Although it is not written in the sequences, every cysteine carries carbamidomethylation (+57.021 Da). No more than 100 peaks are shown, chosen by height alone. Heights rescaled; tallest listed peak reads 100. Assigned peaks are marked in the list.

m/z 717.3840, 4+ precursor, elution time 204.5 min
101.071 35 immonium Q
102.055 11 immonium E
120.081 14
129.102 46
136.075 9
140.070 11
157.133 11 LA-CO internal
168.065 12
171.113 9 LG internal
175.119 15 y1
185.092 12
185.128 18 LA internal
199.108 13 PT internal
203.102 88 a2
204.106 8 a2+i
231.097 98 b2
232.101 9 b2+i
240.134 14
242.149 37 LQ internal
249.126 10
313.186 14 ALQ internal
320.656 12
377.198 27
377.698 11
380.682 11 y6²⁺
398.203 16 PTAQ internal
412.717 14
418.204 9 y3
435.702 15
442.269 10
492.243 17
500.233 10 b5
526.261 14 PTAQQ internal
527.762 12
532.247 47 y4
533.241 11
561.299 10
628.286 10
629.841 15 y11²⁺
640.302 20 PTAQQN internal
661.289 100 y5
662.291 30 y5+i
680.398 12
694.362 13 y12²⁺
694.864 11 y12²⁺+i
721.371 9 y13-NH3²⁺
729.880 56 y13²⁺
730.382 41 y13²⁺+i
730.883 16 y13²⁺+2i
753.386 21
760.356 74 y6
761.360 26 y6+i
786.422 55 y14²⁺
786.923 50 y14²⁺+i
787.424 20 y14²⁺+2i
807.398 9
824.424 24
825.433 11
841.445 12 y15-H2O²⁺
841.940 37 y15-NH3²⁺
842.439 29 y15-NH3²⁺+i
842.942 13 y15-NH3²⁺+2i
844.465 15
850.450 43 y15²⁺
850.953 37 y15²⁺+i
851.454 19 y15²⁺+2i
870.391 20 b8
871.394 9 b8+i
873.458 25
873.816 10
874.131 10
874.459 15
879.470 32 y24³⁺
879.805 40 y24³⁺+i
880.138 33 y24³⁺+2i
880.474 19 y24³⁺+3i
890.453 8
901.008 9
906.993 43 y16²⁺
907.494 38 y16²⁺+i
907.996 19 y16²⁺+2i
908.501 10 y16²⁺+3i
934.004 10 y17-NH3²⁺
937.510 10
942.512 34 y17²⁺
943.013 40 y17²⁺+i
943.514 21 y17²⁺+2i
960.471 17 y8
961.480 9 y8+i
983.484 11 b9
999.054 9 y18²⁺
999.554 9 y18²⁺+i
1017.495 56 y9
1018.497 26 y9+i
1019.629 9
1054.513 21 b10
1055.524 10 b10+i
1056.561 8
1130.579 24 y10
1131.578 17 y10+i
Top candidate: TEPTAQQNLALQLAEKLGSLVENNER (0.99)
PTMs: none
Chemical formula: C121H204N36O44
Error: +8.3 ppm
Neutral mass: 2865.507 Da

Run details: The specimen is from Homo sapiens. Conditions of this sample: material: prostate tissue (FFPE radical prostatectomy); extract: whole cell protein extract, SAX fractionated; method: Super-SILAC spike-in reference, Q Exactive. The digestion used trypsin. How were the ions fragmented? By HCD.